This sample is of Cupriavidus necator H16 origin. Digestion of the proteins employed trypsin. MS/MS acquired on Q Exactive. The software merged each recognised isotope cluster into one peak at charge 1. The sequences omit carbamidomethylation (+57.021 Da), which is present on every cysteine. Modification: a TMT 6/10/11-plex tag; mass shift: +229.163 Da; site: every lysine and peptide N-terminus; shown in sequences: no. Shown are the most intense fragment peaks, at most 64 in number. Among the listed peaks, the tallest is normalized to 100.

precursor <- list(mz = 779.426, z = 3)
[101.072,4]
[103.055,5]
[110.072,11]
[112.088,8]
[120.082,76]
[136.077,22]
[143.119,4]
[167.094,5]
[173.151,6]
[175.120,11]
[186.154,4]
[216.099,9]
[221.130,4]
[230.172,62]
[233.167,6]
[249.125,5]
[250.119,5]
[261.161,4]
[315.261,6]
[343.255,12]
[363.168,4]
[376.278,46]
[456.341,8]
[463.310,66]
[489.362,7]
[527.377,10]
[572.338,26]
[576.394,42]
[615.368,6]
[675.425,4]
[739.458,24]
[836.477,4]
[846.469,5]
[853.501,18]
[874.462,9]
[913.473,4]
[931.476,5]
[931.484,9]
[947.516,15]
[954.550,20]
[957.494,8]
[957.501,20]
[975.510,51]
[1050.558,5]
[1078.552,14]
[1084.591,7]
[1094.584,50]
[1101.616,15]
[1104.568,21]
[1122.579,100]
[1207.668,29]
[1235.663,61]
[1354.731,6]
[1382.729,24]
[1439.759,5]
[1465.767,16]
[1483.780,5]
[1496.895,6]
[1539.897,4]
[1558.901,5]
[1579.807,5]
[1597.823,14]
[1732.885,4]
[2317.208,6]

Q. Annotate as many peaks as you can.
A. 376.278 [y1], 463.310 [y2], 576.394 [y3], 739.458 [y4], 853.501 [y5], 954.550 [y6], 1101.616 [y7], 572.338 [b3], 874.462 [b7], 975.510 [b8], 1122.579 [b9], 1235.663 [b10], 1382.729 [b11], 1483.780 [b12], 1597.823 [b13], 836.477 [y5-NH3], 1084.591 [y7-NH3], 931.484 [y15-H2O++], 957.494 [b8-H2O], 1104.568 [b9-H2O], 1465.767 [b12-H2O], 1579.807 [b13-H2O], 846.469 [a7], 947.516 [a8], 1094.584 [a9], 1207.668 [a10], 1354.731 [a11], 216.099 [int. TN], 221.130 [int. TF-CO], 233.167 [int. FI-CO], 249.125 [int. TF], 261.161 [int. FI], 363.168 [int. FTN], 112.088 [imm R-NH3], 120.082 [imm F], 136.077 [imm Y], 230.172 [intact tag]

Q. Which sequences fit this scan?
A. {"RADGSGTTFIFTNYLSK": "very high, 99%"}

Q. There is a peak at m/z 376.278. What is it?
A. mz=376.278; ion=y1; description=the last residue (K), charge 1+